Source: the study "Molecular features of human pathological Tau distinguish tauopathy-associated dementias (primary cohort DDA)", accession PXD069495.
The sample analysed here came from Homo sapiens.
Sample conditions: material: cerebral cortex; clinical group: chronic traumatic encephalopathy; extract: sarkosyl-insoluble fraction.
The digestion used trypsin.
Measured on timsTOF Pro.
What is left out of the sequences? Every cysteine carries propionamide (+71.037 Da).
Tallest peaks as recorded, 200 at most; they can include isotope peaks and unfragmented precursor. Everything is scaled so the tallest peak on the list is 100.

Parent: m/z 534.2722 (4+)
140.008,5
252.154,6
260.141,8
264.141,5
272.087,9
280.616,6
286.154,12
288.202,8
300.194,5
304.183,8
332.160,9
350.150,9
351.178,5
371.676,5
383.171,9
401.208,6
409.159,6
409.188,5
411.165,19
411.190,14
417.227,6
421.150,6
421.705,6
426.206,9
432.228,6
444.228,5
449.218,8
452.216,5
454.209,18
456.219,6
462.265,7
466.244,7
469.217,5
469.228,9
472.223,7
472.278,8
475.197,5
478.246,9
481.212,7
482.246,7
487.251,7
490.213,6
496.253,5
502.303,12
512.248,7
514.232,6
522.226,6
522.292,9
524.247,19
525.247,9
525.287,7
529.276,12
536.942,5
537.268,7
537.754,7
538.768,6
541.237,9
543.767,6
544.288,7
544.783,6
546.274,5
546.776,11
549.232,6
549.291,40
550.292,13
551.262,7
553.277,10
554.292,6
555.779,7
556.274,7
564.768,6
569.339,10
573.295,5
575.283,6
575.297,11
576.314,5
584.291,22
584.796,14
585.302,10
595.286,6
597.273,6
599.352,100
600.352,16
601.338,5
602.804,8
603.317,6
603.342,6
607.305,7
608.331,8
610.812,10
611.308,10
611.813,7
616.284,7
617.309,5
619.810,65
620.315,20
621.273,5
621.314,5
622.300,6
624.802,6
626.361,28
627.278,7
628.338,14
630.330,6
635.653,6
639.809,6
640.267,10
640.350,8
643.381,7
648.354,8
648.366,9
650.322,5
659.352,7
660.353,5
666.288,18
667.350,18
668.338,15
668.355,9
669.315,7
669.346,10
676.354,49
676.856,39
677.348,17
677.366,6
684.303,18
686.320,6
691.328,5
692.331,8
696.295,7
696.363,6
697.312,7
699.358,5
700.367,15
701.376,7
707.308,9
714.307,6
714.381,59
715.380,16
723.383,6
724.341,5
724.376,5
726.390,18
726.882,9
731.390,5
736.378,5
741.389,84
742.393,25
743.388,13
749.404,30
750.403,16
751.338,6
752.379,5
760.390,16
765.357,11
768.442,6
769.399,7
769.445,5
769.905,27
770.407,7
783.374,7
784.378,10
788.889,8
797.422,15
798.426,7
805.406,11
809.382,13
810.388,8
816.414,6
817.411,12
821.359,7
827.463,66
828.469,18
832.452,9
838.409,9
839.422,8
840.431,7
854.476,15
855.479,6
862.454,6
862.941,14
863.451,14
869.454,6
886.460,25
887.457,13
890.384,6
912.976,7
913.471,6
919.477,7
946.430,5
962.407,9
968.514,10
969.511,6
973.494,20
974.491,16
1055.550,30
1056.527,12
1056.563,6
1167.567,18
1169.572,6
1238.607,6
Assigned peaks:
462.265,y_4
549.291,y_5 +S
648.354,y_6 +V
749.404,y_7 +T
886.460,y_8 +H
973.494,y_9 +S
487.251,y_9^2
555.779,y_10^2 +H
1167.567,y_11 +G
584.291,y_11^2
1238.607,y_12 +A
619.810,y_12^2
676.354,y_13^2 +L
769.399,y_15^2 +SV
862.454,y_16^2 +W
575.297,y_16^3
912.976,y_17^2 +T
411.190,b_4
597.273,b_5 +W
684.303,b_6 +S
783.374,b_7 +V
624.802,b_12^2
731.390,y_7-H2O
869.454,y_8-NH3
478.246,y_9-H2O^2
546.776,y_10-H2O^2
575.283,y_11-H2O^2
610.812,y_12-H2O^2
667.350,y_13-H2O^2
760.390,y_15-H2O^2
666.288,b_6-H2O
765.357,b_7-H2O
784.378,b_15-H2O^2
300.194,int. SVL
472.223,int. PTWS
668.338,int. PPTWSV
550.292,y_5 iso1
584.796,y_11^2 iso1
585.302,y_11^2 iso2
611.308,y_12-H2O^2 iso1
611.813,y_12-H2O^2 iso2
620.315,y_12^2 iso1
669.346,int. PPTWSV iso1
676.856,y_13^2 iso1
750.403,y_7 iso1
887.457,y_8 iso1
913.471,y_17^2 iso1
974.491,y_9 iso1
Putative peptide: DPPTWSVLAGHSHTVSDSIK, confident, 99%
Monoisotopic mass: 2133.0491 Da
Matched intensity: 31%
Bonds covered: 14 of 19
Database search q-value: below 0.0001
Protein: Talin-2 (TLN2, Q9Y4G6)
Residues: 1628-1647
Taxon: Homo sapiens
Order not shown by the fragments: D1-P3, D17-K20
Probable second peptide in the scan: VWYVSNIDGTHIAK, charge 3, m/z 534.95; its peaks: b_2 286.154, b_3 449.218, y_5 569.339, y_6 626.361, y_7 741.389, y_8 854.476, y_9 968.514, y_10 1055.550